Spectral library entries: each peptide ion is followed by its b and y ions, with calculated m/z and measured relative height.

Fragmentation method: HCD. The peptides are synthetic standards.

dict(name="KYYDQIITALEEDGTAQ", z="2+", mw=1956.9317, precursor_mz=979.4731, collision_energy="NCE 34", mz_values=[147.076,218.114,292.166,319.161,376.183,455.229,491.210,513.269,548.787,570.256,605.329,620.252,698.314,734.372,749.295,811.398,862.379,924.483,1025.530,1096.567,1209.651,1338.694,1467.737], intensity_values=[100,90,6,7,8,12,8,9,4,24,5,6,28,2,3,59,3,49,19,40,22,9,3], annotation=["y1","y2","b2","y3","y4","b3","y5","b8++","b9++","b4","b10++","y6","b5","b12++","y7","b6","y8","b7","b8","b9","b10","b11","b12"])

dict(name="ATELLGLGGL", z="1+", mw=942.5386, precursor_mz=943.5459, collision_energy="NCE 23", mz_values=[246.145,302.135,359.229,415.219,416.250,528.303,529.334,585.324,642.419,698.408,755.430,771.461,812.451], intensity_values=[4,4,2,25,22,39,30,53,12,100,47,5,31], annotation=["y3","b3","y4","b4","y5","b5","y6","b6","y7","b7","b8","y8","b9"])

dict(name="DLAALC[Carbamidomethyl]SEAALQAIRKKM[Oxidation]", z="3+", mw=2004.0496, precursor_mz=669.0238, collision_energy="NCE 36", mz_values=[166.053,229.118,294.148,300.155,371.193,422.243,445.766,484.277,537.826,573.345,578.344,637.866,681.382,691.428,761.397,817.939,853.458,888.977,890.524,1003.608,1074.645,1145.682,1274.725,1361.757], intensity_values=[7,100,10,83,34,5,1,3,5,10,9,8,28,5,46,23,17,14,13,9,7,5,1,2], annotation=["y1","b2","y2","b3","b4","y3","y7++","b5","y9++","y10++","y4","y11++","y12++","y5","y13++","y14++","y15++","y16++","y7","y8","y9","y10","y11","y12"])

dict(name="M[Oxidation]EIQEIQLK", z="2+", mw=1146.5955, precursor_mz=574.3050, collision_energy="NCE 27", mz_values=[147.113,260.197,277.085,379.724,388.255,390.169,436.266,501.340,518.228,630.382,647.271,758.441,760.355,871.525,888.413,1000.567], intensity_values=[27,35,77,2,30,72,9,31,9,45,13,100,11,89,8,15], annotation=["y1","y2","b2","y6++","y3","b3","y7++","y4","b4","y5","b5","y6","b6","y7","b7","y8"])

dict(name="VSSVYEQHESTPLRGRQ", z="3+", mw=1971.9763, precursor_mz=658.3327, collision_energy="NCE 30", mz_values=[147.076,187.108,274.140,360.199,363.722,373.208,414.246,457.762,522.283,590.813,654.842,719.363,793.373,800.895,850.429,893.945,937.461], intensity_values=[5,17,9,2,2,2,1,7,10,25,26,42,2,100,21,49,42], annotation=["y1","b2","b3","y3","y6++","b4","y7++","y8++","y9++","y10++","y11++","y12++","b7","y13++","y14++","y15++","y16++"])

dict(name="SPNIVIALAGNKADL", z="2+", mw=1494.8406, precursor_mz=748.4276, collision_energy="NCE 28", mz_values=[132.102,185.092,247.129,299.135,318.166,412.219,446.261,493.287,511.287,560.304,589.848,617.325,624.372,625.367,682.880,688.362,695.409,704.912,801.446,808.493,872.484,879.530,936.551,985.568,1050.594,1084.636,1178.689,1197.720,1249.726,1311.763,1364.753], intensity_values=[5,18,12,38,4,100,13,11,73,9,2,53,33,19,25,54,29,5,38,16,65,12,2,72,2,62,2,7,6,8,2], annotation=["y1","b2","y2","b3","y3","b4","y4","y10++","b5","y5","b12++","y6","b6","b13++","b14++","y7","b7","y14++","y8","b8","y9","b9","b10","y10","b11","y11","b12","y12","b13","y13","b14"])

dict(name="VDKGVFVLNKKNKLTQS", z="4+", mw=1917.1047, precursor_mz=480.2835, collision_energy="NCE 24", mz_values=[106.050,215.103,234.108,250.147,323.682,335.156,343.198,373.216,391.903,400.219,409.740,410.252,424.926,429.758,473.788,473.949,499.287,525.979,528.659,530.809,562.342,568.677,587.351,605.028,607.019,614.874,636.885,646.356,690.378,710.420,735.943,745.424,788.464,818.473], intensity_values=[32,7,3,4,16,2,2,8,9,5,2,1,15,2,3,30,23,3,3,32,5,19,100,40,68,1,46,36,2,11,2,8,4,1], annotation=["y1","b2","y2","b5++","b6++","y3","b3","b7++","y10+++","b4","y7++","b11+++","y11+++","b8++","y8++","y12+++","b5","y14+++","b14+++","y9++","b15+++","y15+++","y10++","b16+++","y16+++","b11++","y11++","b6","y6","y12++","b13++","b7","y14++","y7"])

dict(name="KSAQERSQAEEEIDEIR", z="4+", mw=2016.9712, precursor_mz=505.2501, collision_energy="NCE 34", mz_values=[175.119,216.134,266.640,288.203,323.182,394.206,417.246,458.236,493.754,532.273,544.273,558.276,622.797,645.357,687.318,774.399,903.442,915.464,1115.544], intensity_values=[17,3,2,36,3,2,28,14,23,100,8,36,42,25,37,7,3,1,2], annotation=["y1","b2","y4++","y2","y5++","b7++","y3","b8++","b9++","y4","b5","b10++","b11++","y5","b12++","y6","y7","b8","b10"])

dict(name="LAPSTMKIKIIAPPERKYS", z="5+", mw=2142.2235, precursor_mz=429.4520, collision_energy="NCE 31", mz_values=[106.050,185.128,269.113,277.158,390.206,423.265,434.591,438.732,472.285,474.251,485.791,514.984,530.793,542.333,553.309,558.664,587.335,592.346,621.357,651.382,653.708,682.352,707.924,771.972,779.405,837.492,876.457,947.495,970.575,1060.579,1173.663], intensity_values=[5,23,2,4,11,1,4,100,3,21,4,2,8,12,3,3,9,8,18,5,2,4,2,3,43,2,38,12,1,4,1], annotation=["y1","b2","y2","y4++","y6++","b12+++","y11+++","y7++","y12+++","y8++","b9++","y13+++","y9++","b10++","y4","y14+++","y10++","y15+++","y16+++","y11++","y17+++","y5","y12++","y13++","y6","y14++","y7","y8","b9","y9","y10"])

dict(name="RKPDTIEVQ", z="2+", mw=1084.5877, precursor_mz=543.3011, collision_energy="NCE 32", mz_values=[147.076,246.145,285.203,299.669,356.211,375.187,420.732,470.267,497.283,598.331,711.415,840.457,939.526], intensity_values=[76,34,7,3,4,2,31,12,18,11,19,100,29], annotation=["y1","y2","b2","b5++","b6++","y3","b7++","b8++","b4","b5","b6","b7","b8"])

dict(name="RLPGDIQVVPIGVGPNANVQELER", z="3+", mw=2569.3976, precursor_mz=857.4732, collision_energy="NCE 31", mz_values=[175.119,270.192,304.162,326.692,390.722,417.246,424.267,440.256,489.790,538.317,539.294,546.288,585.299,613.810,652.378,663.344,674.347,691.855,773.415,780.436,796.923,846.457,879.505,887.458,958.495,978.573,1072.538,1169.591,1188.710,1226.612,1245.731,1325.681,1344.800,1382.702,1401.821,1495.786,1592.839], intensity_values=[17,5,7,12,23,10,7,27,10,3,50,10,17,10,15,3,24,3,18,56,16,3,63,25,22,100,14,54,11,68,16,11,12,27,16,5,46], annotation=["y1","b2","y2","b6++","b7++","y3","b4","b8++","b9++","b10++","b5","y4","y10++","y11++","b6","y12++","y5","y13++","y6","b7","y15++","y16++","b8","y7","y8","b9","y9","y10","b11","y11","b12","y12","b13","y13","b14","y14","y15"])

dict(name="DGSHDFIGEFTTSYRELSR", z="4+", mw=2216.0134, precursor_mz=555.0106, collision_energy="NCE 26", mz_values=[175.119,330.125,371.528,386.667,397.147,412.225,415.177,420.551,455.741,479.699,506.265,512.174,553.233,556.788,603.757,630.323,659.242,694.844,723.355,772.326,779.897,829.348,958.390,1105.458], intensity_values=[1,2,2,3,2,2,3,9,11,6,38,5,1,76,3,97,34,21,100,19,2,15,21,2], annotation=["y1","b6++","y9+++","b7++","b4","y6++","b8++","y10+++","y7++","b9++","y8++","b5","b10++","y9++","b11++","y10++","b6","y11++","y12++","b7","y13++","b8","b9","b10"])